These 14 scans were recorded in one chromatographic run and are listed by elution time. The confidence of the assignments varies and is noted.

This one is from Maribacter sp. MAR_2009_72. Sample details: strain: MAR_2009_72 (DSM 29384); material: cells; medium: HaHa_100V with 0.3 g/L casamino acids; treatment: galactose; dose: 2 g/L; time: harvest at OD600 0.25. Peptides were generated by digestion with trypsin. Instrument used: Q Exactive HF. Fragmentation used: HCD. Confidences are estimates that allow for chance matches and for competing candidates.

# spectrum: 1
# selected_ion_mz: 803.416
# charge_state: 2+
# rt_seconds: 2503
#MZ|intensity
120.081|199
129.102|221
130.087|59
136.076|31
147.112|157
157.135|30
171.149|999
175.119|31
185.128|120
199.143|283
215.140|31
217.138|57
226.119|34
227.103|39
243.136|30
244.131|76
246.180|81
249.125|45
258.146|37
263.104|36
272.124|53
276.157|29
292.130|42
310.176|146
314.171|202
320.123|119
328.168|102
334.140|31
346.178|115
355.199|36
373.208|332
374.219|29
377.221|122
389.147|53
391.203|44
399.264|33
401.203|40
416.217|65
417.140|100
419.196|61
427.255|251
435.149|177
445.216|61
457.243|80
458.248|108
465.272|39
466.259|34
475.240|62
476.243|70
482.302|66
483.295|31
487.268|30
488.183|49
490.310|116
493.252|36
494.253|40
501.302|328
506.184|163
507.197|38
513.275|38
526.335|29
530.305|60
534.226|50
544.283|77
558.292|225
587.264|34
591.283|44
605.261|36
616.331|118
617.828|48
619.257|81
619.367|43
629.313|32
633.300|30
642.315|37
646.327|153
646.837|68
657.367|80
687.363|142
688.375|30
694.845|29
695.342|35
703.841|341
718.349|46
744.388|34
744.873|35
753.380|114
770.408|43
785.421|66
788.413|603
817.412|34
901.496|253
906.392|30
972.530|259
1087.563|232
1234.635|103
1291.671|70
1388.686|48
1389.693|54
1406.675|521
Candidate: VVN[Deamidated]GFDAITADKPEK via the M+1 peak - 90%
Residues the ladder does not order: none
Labelled peaks: a2 171.149; y7 788.413; y13 1406.675; y13++ 703.841; y3 373.208; y4 501.302; b2 199.143; y9 972.530; y8 901.496; y10 1087.563; y1-H2O 129.102; b3 314.171; imm F 120.081; int. N[Deamidated]GFD 435.149; y1 147.112; y12++ 646.327; y6 687.363; int. AI 185.128; int. N[Deamidated]GF 320.123; y5 616.331; y14++ 753.380; y11 1234.635; y10++ 544.283; int. DK 244.131; y12 1291.671; int. TADK 416.217; y1-NH3 130.087; y13-H2O 13C 1389.693; int. VN[Deamidated]G 272.124; y13-H2O 1388.686; y11++ 617.828; y7-H2O 770.408; int. DAIT 401.203; int. PE 227.103; y2-H2O 258.146; y3-H2O 355.199; int. FD 263.104; y13-NH3++ 695.342; y14-NH3++ 744.873; b8 817.412; y4-H2O 483.295; int. IT 215.140; int. FDA 334.140; int. AI-CO 157.135; y13-H2O++ 694.845; y2 276.157

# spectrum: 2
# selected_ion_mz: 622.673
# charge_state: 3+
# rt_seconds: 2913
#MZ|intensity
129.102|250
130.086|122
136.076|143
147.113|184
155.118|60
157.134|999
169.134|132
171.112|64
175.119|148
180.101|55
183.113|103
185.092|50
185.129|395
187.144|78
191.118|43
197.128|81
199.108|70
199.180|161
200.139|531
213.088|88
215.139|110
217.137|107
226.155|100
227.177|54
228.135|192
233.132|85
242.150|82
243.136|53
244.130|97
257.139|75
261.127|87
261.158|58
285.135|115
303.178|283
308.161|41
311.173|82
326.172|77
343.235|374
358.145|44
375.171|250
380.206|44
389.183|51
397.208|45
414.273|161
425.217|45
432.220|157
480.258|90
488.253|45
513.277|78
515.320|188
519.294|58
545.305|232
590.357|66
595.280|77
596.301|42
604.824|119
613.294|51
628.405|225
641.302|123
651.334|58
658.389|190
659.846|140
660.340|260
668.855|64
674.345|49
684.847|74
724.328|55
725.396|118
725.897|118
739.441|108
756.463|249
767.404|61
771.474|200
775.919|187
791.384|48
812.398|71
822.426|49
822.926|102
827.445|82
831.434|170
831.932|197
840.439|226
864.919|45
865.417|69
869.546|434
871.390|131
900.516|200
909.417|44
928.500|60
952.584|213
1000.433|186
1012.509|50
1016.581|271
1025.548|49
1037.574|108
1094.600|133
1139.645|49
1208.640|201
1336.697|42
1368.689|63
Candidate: ALETLQNGHELLLEQR via the M+2 peak - 99%
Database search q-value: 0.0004
Residues the ladder does not order: A1-L2
Labelled peaks: a2 157.134; b2 185.129; y2 303.178; y4 545.305; y14++ 840.439; y10 1208.640; y7 900.516; y6 771.474; y14-NH3++ 831.932; y5 658.389; y13++ 775.919; y14-H2O++ 831.434; y3 432.220; y1 175.119; y11-H2O++ 659.846; y9 1094.600; y10++ 604.824; y12++ 13C 725.897; y12++ 725.396; y8 1037.574; y11++ 668.855; y13-NH3++ 767.404; y8++ 519.294; b4-H2O 397.208; y11 1336.697

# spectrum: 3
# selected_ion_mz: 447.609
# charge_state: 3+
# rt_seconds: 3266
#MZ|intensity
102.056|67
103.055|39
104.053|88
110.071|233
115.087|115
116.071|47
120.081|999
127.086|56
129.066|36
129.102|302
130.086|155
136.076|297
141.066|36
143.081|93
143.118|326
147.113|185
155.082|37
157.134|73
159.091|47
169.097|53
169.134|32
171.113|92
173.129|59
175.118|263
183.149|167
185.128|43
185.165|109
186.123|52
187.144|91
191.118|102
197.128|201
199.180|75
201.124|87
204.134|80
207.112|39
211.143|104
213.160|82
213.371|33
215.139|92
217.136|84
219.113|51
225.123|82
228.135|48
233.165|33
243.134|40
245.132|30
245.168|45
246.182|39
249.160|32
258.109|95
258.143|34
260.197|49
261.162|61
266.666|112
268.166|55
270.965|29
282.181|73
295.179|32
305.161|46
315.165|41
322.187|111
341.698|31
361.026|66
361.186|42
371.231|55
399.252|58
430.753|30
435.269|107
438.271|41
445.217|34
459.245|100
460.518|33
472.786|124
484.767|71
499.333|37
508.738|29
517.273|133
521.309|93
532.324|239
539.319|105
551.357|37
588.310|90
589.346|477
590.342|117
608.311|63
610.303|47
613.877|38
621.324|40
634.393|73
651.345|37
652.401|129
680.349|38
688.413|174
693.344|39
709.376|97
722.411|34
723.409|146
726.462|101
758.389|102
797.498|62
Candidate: EKLPAIVGPIFR via the M+1 peak - 99%
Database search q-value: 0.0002
Residues the ladder does not order: E1-K2, P4-A5
Labelled peaks: imm F 120.081; y5 589.346; y1 175.118; y4 532.324; y6 688.413; b6 652.401; y4++ 266.666; y2 322.187; y3 435.269; b5 539.319; b5-H2O 521.309; b6-H2O 634.393; int. LPA 282.181; a1 102.056; int. GPI 268.166; b3 371.231; y2-NH3 305.161; int. PAIVG 438.271; b2 258.143; y5++ 295.179

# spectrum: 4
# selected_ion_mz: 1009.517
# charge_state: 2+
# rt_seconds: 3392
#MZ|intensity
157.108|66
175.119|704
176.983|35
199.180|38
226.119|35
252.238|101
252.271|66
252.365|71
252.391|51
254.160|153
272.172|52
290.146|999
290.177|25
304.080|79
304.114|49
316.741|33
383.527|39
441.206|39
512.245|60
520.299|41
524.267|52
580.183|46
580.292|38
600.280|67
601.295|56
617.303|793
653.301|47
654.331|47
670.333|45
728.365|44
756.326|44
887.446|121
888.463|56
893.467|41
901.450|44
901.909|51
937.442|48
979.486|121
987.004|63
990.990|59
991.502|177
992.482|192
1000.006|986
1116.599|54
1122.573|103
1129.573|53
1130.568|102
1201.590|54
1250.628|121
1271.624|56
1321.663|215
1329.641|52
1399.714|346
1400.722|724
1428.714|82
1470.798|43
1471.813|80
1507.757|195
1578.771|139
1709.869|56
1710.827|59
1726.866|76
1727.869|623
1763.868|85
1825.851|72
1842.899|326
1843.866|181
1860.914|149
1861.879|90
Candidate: RPFTDGLN[Deamidated]VEAAGVALDDR via the M+1 peak - 55% / RPFTDGLNVEAAGVALDDR via the M+2 peak - 25% / none of these - 20%
The extra dalton could be deamidation or an isotope peak.
Labelled peaks (first sequence): y2 290.146; prec-H2O++ 1000.006; b5 617.303; y14 1400.722; y1 175.119; b17 1727.869; b18 1842.899; y18-NH3 1843.866; b2 254.160; y18 1860.914; y9 887.446; b10 1130.568; y17 1763.868; b14 1428.714; b18-NH3 1825.851; b5-NH3 600.280; y1-H2O 157.108; b17-NH3 1710.827; b11++ 601.295; b17-H2O 1709.869; b11 1201.590; b13 1329.641; y7-NH3 728.365

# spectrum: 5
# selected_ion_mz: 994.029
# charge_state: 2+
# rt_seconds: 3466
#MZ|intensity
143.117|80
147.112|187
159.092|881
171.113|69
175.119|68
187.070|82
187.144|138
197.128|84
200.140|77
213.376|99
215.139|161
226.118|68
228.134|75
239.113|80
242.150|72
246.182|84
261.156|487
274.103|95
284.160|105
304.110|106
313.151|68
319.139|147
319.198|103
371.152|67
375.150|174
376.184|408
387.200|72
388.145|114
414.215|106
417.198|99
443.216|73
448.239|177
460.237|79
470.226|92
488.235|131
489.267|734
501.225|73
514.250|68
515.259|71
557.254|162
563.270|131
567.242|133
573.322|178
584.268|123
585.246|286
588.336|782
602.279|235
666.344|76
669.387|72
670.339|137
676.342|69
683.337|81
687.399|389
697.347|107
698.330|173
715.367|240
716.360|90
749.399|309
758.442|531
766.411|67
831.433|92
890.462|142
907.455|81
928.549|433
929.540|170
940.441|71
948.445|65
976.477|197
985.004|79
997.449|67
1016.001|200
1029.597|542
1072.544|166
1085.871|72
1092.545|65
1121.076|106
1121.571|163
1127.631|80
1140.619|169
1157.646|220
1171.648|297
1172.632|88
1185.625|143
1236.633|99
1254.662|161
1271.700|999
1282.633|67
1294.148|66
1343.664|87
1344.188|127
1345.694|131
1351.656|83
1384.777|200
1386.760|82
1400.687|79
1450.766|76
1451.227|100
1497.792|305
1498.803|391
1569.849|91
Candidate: LTSDANINQTGIAVVLDNK via the M+1 peak - 99%
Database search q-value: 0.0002
Residues the ladder does not order: L1-T2, S3-D4, G11-I12
Labelled peaks: y12 1271.700; y5 588.336; y4 489.267; y10 1029.597; y7 758.442; y2 261.156; y9 928.549; y3 376.184; y14 1498.803; y6 687.399; b15 1497.792; b6-NH3 585.246; b7 715.367; b6 602.279; y11 1157.646; y13 1384.777; y1 147.112; int. TSDA 375.150; b7-NH3 698.330; y11-NH3 1140.619; y12-NH3 1254.662; b2 215.139; a2 187.144; b5 488.235; b6-H2O 584.268; int. SDAN 388.145; b7-H2O 697.347; b3-H2O 284.160; b4 417.198; int. SDA 274.103; b5-H2O 470.226; y15 1569.849; b2-H2O 197.128; int. DA 187.070; int. GI-CO 143.117; prec-NH3++ 985.004; int. NI-CO 200.140; int. NI 228.134; int. GIA 242.150; y6-H2O 669.387; b9-NH3 940.441; int. GI 171.113; b13-NH3 1282.633

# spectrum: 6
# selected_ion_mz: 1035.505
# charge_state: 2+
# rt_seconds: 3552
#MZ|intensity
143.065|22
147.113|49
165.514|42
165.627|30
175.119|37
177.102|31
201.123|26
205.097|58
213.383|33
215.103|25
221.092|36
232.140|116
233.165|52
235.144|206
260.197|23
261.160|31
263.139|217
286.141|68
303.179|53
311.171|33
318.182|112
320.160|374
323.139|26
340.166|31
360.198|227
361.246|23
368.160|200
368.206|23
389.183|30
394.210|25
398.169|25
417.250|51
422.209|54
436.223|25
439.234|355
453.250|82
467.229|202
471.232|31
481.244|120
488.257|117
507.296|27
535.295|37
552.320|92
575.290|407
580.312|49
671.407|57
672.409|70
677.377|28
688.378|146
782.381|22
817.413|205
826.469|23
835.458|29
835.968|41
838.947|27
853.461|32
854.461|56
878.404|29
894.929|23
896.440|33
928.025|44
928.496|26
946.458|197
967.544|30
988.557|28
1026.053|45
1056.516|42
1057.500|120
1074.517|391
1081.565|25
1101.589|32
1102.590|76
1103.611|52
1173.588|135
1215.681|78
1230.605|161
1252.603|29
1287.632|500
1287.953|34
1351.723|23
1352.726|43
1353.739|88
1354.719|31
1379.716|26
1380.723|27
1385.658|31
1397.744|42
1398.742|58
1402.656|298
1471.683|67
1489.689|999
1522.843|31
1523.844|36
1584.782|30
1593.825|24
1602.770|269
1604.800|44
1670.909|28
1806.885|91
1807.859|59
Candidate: VYGFISDGGVQEEISQGAGR via the M+1 peak - 99%
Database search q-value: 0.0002
Residues the ladder does not order: V1-Y2
Labelled peaks: y15 1489.689; y13 1287.632; y6 575.290; y10 1074.517; b3 320.160; a4 439.234; y14 1402.656; y16 1602.770; y4 360.198; b2 263.139; a2 235.144; y8 817.413; b4 467.229; int. YGF 368.160; y9 946.458; y12 1230.605; y7 688.378; y11 1173.588; int. YGFI 481.244; y10-NH3 1057.500; y5 488.257; y2 232.140; int. GFI 318.182; a5 552.320; y15-H2O 1471.683; int. GF 205.097; y3 303.179; int. FI-CO 233.165; b5 580.312; y10-H2O 1056.516; y1 175.119; int. YG 221.092; y5-NH3 471.232; int. FI 261.160; int. GF-CO 177.102; b9-H2O 878.404; int. IS 201.123; y18-H2O++ 894.929

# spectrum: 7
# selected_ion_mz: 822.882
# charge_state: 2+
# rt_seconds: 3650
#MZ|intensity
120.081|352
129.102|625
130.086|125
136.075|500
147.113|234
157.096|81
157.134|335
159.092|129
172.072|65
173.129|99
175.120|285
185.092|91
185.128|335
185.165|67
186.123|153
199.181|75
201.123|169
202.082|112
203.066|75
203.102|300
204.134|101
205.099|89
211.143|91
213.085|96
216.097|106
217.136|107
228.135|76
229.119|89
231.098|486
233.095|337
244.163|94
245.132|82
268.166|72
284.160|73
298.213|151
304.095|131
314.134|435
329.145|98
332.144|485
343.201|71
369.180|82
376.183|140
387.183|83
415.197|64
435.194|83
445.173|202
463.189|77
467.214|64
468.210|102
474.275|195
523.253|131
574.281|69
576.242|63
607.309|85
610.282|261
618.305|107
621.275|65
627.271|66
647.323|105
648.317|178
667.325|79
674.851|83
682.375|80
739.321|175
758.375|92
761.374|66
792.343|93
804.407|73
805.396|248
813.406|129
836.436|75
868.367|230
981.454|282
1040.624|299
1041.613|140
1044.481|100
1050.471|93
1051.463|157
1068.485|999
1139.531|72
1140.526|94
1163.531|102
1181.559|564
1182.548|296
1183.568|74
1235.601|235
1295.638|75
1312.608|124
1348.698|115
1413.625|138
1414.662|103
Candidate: TETMISLEESFNDK via the M+1 peak - 99%
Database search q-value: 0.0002
Residues the ladder does not order: T1-E2, N12-D13
Labelled peaks: y9 1068.485; y1-H2O 129.102; y10 1181.559; b2 231.098; b3 332.144; b3-H2O 314.134; imm F 120.081; a2 203.102; y8 981.454; y5 610.282; y1 147.113; y7 868.367; b4-H2O 445.173; y6 739.321; y9-NH3 1051.463; y3 376.183; y4 523.253; y1-NH3 130.086; y11 1312.608; b2-H2O 213.085; y9-H2O 1050.471; b7-H2O 758.375; b4 463.189

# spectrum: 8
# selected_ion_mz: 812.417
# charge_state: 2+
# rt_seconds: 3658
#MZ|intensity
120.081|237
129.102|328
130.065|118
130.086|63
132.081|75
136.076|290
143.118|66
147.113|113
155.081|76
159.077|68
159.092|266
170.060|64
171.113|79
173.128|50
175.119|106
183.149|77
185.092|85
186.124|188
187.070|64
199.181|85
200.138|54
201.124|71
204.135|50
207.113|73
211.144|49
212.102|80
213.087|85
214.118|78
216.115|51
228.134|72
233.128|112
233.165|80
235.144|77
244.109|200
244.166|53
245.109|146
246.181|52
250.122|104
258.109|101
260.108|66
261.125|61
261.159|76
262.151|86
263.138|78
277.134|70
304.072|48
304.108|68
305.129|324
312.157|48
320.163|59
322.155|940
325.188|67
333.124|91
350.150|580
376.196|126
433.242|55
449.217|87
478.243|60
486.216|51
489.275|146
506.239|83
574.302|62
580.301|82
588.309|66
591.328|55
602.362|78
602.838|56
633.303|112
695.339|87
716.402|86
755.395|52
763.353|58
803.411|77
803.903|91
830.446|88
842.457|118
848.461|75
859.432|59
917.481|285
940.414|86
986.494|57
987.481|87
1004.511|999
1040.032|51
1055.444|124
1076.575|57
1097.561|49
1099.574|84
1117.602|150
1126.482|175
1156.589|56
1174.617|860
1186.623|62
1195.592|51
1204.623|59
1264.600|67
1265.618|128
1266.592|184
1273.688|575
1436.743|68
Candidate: WYVGISSNNLLNSR via the M+1 peak - 99%
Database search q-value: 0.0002
Residues the ladder does not order: none
Labelled peaks: y9 1004.511; a2 322.155; y11 1174.617; b2 350.150; y12 1273.688; imm Y 136.076; y8 917.481; imm W 159.092; y10 1117.602; y4 489.275; y3 376.196; y1 175.119; y7 830.446; y9-NH3 987.481; b3 449.217; y6 716.402; y2 262.151; y10-H2O 1099.574; b4 506.239; int. GI 171.113; int. YV 263.138; y5 602.362; prec-NH3++ 803.411; int. YV-CO 235.144; int. NL 228.134; int. IS 201.124; y13 1436.743; int. GI-CO 143.118; a4 478.243; int. YVG 320.163; y9-H2O 986.494; int. YVGI 433.242; int. NL-CO 200.138; int. IS-CO 173.128

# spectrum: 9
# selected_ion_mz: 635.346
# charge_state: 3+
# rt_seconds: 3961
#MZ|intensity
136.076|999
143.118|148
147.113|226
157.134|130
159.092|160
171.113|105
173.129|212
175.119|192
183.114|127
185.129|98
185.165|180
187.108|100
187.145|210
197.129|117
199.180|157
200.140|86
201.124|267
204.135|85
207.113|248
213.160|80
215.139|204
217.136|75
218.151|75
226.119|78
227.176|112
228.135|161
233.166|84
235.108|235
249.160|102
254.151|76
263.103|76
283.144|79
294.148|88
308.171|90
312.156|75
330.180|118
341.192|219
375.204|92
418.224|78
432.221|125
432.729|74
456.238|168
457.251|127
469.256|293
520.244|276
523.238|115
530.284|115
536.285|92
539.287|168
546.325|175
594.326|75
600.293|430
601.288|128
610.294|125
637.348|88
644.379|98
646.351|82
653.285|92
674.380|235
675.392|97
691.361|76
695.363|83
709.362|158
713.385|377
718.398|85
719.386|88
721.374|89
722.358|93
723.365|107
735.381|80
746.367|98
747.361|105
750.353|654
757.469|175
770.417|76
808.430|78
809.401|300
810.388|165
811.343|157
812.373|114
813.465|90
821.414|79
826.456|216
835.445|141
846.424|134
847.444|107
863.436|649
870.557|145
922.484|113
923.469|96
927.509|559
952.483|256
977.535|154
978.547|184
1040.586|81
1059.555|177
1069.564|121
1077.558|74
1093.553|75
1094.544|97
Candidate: AAAHGDINLITLLMGAHGK via the M+1 peak - 99%
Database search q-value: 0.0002
Residues the ladder does not order: A1-N8, G15-A16
Labelled peaks: b8 750.353; b9 863.436; y9 927.509; y6 600.293; y5 469.256; y1 147.113; y3 341.192; y8 826.456; b11-H2O 1059.555; b11++ 539.287; a9 835.445; b9++ 432.221; b11-H2O++ 530.284; a8 13C 723.365; y2-NH3 187.108; a8 722.358; y2 204.135; y10 1040.586; b11 1077.558

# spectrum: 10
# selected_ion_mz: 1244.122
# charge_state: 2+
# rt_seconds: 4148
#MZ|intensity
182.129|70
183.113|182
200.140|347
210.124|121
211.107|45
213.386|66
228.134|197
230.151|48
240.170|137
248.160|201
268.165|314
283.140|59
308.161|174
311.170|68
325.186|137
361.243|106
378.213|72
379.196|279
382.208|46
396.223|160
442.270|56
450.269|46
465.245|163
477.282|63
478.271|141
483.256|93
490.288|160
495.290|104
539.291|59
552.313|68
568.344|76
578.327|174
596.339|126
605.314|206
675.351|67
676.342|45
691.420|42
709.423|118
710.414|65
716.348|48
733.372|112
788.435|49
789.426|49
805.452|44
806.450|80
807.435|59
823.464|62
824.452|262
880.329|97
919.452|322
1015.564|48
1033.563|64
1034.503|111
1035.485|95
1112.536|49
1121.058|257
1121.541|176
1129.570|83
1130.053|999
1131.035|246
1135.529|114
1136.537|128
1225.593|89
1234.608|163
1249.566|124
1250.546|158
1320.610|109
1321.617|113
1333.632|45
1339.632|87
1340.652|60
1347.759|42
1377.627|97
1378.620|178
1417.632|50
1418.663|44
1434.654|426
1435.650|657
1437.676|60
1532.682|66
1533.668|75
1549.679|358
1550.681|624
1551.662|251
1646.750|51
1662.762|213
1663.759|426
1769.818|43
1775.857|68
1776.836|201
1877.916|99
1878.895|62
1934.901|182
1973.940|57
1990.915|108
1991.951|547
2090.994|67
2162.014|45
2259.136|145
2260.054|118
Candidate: QVPAVGGTLLDGGANTDWQDELTK via the M+2 peak - 98%
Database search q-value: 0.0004
Residues the ladder does not order: Q1-V2, G7-T8, T16-D17, T23-K24
Labelled peaks: y13 13C 1435.650; y14 13C 1550.681; y13 1434.654; y15 13C 1663.759; y14 1549.679; a2 200.140; y7 919.452; int. VPA 268.165; b4-NH3 379.196; y15 1662.762; y5 605.314; y2 248.160; b2 228.134; y12 13C 1378.620; b3-NH3 308.161; prec-NH3++ 1234.608; y4 490.288; b4 396.223; b5-NH3 478.271; b3 325.186; y9 13C 1136.537; y10 1249.566; b2-H2O 210.124; y9 1135.529; y11 13C 1321.617; y6 733.372; y11 1320.610; y19 1990.915; y3 361.243; b5 495.290; y12 1377.627; int. PAVGGT 483.256; b9-NH3 806.450; b4-H2O 378.213; b6 552.313; y16 1775.857; b11-H2O 1033.563; b5-H2O 477.282; b9 823.464; y13-NH3 1417.632; y6-NH3 716.348; y2-H2O 230.151; int. PAVGG 382.208; b2-NH3 211.107; b9-H2O 805.452

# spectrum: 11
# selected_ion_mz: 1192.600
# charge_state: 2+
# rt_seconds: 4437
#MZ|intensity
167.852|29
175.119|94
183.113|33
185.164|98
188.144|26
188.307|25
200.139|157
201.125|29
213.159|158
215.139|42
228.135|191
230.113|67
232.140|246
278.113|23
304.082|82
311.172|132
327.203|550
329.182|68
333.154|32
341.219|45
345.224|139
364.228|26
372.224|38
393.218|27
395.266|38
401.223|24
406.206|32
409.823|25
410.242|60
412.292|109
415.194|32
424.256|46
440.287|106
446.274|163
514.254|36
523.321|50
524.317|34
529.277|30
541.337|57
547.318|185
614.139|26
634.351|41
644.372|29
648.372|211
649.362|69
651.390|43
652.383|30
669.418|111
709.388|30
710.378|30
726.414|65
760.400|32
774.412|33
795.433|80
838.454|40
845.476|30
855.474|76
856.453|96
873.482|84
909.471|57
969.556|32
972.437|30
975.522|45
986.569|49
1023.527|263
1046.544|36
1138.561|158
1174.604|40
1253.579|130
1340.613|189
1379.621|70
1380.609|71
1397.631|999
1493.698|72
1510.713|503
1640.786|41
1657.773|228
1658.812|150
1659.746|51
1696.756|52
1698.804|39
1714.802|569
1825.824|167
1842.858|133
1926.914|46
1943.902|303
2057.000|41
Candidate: VLNITQGFLGSDDNNFTTTLGR via the M+1 peak - 99%
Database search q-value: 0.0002
Residues the ladder does not order: V1-L2
Labelled peaks: y13 1397.631; y16 1714.802; b3 327.203; y14 1510.713; y18 1943.902; y9 1023.527; y2 232.140; y15 1657.773; y6 648.372; int. LN 228.135; y12 1340.613; y5 547.318; y17-NH3 1825.824; y4 446.274; y10 1138.561; b2 213.159; int. LN-CO 200.139; y3 345.224; y17 1842.858; int. NIT-H2O 311.172; y11 1253.579; a4 412.292; b4 440.287; a2 185.164; b8-NH3 856.453; y1 175.119; b8 873.482; y7 795.433; b8-H2O 855.474; y14-NH3 1493.698; y13-NH3 1380.609; y13-H2O 1379.621; int. NIT 329.182; int. TQ 230.113; b7 726.414; y8 909.471; b5 541.337; b5-H2O 523.321; b9 986.569; int. LNI 341.219; b6-H2O 651.390; int. IT 215.139; y19 2057.000; b5-NH3 524.317; int. QGF 333.154; b9-NH3 969.556; b7-NH3 709.388

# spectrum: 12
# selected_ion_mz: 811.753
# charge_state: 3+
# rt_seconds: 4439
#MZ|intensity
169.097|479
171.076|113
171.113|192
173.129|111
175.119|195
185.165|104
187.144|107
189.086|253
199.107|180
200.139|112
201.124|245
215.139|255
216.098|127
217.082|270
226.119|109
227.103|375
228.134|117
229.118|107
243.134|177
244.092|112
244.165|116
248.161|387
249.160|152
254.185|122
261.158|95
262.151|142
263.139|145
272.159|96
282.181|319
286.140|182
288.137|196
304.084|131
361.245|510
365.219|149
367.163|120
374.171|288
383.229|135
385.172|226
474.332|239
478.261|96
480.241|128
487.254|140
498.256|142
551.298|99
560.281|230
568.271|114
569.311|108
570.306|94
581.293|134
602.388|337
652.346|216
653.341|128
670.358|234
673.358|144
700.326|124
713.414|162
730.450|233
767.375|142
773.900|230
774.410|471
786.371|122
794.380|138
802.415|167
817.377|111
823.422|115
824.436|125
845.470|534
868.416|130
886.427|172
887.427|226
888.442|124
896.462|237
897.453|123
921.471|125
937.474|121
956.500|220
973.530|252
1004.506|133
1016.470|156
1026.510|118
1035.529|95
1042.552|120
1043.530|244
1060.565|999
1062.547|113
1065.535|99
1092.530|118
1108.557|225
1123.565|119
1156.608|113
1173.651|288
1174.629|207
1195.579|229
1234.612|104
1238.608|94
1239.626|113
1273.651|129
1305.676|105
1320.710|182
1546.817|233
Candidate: SEPAITWTPEFLSQDQGAILTK via the M+1 peak - 99%
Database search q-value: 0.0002
Residues the ladder does not order: S1-E2, P3-A4, T6-W7, P9-E10, G17-A18, T21-K22
Labelled peaks: y10 1060.565; y8 845.470; y3 361.245; int. PA 169.097; y2 248.161; int. EP 227.103; y6 602.388; int. PAI 282.181; int. PEF 374.171; y11 1173.651; b2 217.082; int. IT 215.139; a2 189.086; y9 973.530; int. LS 201.124; y10-NH3 1043.530; y4 474.332; int. PAITWT 670.358; y14 1546.817; y7 730.450; y14++ 773.900; b4 385.172; b8 13C 887.427; y9-NH3 956.500; y12-NH3++ 652.346; int. TW 288.137; int. TP-CO 171.113; a3 286.140; y12 1320.710; int. TP 199.107; b8 886.427; y7-NH3 713.414; b7-H2O 767.375; b5 498.256; int. PEFL 487.254; int. PAIT 383.229; b6-H2O 581.293; b8-H2O 868.416; b5-H2O 480.241; int. SQ 216.098; y15++ 824.436; y10-H2O 1042.552; b4-H2O 367.163; y11-NH3 1156.608; int. QD 244.092; int. LS-CO 173.129; int. PAITW 569.311; int. IT-CO 187.144; y9-H2O++ 478.261; int. FL 261.158

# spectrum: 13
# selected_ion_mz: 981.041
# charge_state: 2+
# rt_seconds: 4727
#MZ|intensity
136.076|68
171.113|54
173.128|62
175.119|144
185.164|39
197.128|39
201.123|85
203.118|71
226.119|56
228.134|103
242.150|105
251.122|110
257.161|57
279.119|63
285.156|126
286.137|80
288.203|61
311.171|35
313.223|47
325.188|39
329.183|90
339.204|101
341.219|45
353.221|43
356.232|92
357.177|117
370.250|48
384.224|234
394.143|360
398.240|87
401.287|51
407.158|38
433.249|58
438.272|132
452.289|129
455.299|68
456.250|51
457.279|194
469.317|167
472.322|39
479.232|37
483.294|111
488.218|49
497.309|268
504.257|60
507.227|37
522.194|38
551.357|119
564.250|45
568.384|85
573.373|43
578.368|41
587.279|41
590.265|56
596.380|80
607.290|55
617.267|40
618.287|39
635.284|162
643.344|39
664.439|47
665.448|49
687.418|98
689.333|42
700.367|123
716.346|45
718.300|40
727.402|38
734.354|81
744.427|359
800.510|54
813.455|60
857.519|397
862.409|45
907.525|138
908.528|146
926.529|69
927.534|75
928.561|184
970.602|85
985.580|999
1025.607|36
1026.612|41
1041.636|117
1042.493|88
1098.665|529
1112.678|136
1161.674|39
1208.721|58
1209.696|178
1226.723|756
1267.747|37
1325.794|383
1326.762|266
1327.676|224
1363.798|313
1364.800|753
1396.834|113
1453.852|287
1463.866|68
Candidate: FMDLGAVQLGAGLNTALLR via the M+1 peak - 99%
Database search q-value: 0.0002
Residues the ladder does not order: F1-M2, G12-L13
Labelled peaks: y10 985.580; y12 1226.723; y11 1098.665; y8 857.519; y13 1325.794; b3 394.143; y15 1453.852; y9 928.561; y12-NH3 1209.696; b6 635.284; y1 175.119; int. GLN 285.156; int. DLGA 357.177; y14 1396.834; a2 251.122; int. QL 242.150; int. VQ 228.134; y6 687.418; int. LNT 329.183; int. VQLG 398.240; b7 734.354; y4-NH3 455.299; b2 279.119; y2 288.203; y12-H2O 1208.721; a6 607.290; int. LG 171.113; y3 401.287; int. VQL 341.219; b7-H2O 716.346; b8 862.409; b5 564.250; y5 573.373; y4 472.322; b4 507.227; a4 479.232; int. LNT-H2O 311.171

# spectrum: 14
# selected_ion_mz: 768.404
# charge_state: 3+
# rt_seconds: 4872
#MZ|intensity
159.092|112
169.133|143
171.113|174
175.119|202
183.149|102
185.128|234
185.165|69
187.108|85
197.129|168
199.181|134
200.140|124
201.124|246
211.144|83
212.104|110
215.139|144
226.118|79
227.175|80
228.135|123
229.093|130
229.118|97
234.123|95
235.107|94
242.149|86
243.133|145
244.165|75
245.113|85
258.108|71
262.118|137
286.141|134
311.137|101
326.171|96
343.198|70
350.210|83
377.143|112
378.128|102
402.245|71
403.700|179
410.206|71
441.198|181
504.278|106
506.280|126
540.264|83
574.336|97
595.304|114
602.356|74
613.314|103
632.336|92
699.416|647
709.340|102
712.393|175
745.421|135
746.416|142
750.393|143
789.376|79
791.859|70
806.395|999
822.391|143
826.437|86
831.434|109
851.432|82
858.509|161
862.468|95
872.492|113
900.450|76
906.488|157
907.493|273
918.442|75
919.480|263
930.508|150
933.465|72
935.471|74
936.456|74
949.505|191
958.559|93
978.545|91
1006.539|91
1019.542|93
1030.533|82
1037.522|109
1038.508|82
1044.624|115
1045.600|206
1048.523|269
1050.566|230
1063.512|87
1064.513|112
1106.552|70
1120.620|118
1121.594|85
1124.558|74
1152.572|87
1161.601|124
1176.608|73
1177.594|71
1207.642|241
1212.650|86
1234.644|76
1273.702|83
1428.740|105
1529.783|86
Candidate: DLGIDVVPVEDVTSYPSILGGR via the M+2 peak - 99%
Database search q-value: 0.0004
Residues the ladder does not order: D1-L2, I4-V6, P8-D11, S17-I18, L19-G21
Labelled peaks: y7 699.416; a2 201.124; y10 1050.566; y1 175.119; y9 949.505; int. PVED 441.198; b7 712.393; b3 286.141; int. LGG 228.135; b6-H2O 595.304; b6 613.314; b2 229.118; int. PVE 326.171; y8 862.468; b10-H2O 1019.542; b11 1152.572; y7++ 350.210; int. PVEDV 540.264; y6 602.356; y4 402.245